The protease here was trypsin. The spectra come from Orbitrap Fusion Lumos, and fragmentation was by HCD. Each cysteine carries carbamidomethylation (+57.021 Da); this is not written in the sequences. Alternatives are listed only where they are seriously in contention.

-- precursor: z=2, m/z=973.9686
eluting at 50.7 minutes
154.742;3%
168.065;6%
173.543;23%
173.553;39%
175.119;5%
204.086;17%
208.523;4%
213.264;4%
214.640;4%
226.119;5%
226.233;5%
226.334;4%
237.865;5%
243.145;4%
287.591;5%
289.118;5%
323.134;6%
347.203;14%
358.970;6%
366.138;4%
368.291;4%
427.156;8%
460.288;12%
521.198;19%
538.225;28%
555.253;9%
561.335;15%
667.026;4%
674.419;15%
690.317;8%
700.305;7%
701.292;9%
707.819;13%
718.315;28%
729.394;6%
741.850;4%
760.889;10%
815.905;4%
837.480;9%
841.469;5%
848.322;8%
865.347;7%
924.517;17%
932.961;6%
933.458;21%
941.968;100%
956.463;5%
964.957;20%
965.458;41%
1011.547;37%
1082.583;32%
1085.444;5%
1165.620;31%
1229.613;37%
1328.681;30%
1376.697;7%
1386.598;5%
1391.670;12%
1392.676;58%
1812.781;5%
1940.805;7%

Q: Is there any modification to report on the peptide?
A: Yes, it carries cyclisation to pyroglutamate on the N-terminus and oxidation on M7.

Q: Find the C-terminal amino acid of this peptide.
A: R (arginine).

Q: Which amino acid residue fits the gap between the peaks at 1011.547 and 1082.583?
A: It works out to 71.036, which fits alanine (A) (residue mass 71.037).

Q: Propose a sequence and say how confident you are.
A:
- (pyro)-QSNNKYM(ox)ASSYLTLTAR | 0.99

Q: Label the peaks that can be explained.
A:
175.119 y1
243.145 internal NK
347.203 y3
427.156 b4
460.288 y4
538.225 b5-NH3
555.253 b5
561.335 y5
674.419 y6
690.317 a6
700.305 b6-H2O
701.292 b6-NH3
718.315 b6
760.889 y13^2+
837.480 y7
848.322 b7-NH3
865.347 b7
924.517 y8
941.968 precursor-CH4SO^2+
964.957 precursor-H2O^2+
965.458 precursor-NH3^2+
1011.547 y9
1082.583 y10
1165.620 y11-CH4SO
1229.613 y11
1328.681 y12-CH4SO
1386.598 b12
1392.676 y12

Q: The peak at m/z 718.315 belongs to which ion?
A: Identity of m/z 718.315: b6 - the first 6 residues (QSNNKY), charge 1+.